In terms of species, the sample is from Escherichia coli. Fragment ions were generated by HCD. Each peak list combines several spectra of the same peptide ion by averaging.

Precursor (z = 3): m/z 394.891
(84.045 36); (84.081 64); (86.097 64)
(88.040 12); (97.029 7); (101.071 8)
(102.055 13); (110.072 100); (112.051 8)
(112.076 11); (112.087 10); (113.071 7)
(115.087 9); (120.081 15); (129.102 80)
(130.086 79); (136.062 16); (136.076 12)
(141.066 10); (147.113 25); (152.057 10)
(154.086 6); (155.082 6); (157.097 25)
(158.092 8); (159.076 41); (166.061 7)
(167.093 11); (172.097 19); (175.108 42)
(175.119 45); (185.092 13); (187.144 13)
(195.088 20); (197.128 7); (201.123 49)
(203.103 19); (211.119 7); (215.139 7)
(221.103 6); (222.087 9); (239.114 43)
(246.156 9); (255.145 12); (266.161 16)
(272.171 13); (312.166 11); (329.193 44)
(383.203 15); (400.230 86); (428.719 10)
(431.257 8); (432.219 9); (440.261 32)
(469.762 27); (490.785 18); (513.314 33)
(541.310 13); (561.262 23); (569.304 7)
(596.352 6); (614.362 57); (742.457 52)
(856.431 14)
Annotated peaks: 175.119 is y1 +R; 272.171 is y2 +P; 329.193 is y3 +G; 400.230 is y4 +A; 513.314 is y5 +L; 614.362 is y6 +T; 742.457 is y7 +K; 440.261 is y8^2 +H; 490.785 is y9^2 +T; 541.310 is y10^2 +T; 203.103 is b2 +TT; 569.304 is b5 +THK; 158.092 is y1-NH3; 255.145 is y2-NH3; 312.166 is y3-NH3; 383.203 is y4-NH3; 596.352 is y6-H2O; 431.257 is y8-H2O^2; 185.092 is b2-H2O; 175.108 is a2; 155.082 is internal GP; 187.144 is internal TL-CO; 197.128 is internal TL-H2O; 211.119 is internal TH-CO; 215.139 is internal TL; 221.103 is internal TH-H2O; 239.114 is internal TH; 266.161 is internal HK; 84.081 is imm(K-NH3); 86.097 is imm(L/I); 110.072 is imm(H); 112.087 is imm(R-NH3)
Potential peptides:
  TTTHKTLAGPR (near certain, 99%)
Modified residues: none | Share of listed intensity explained: 58% | Bond coverage: 10 of 10 | Order not shown by the fragments: none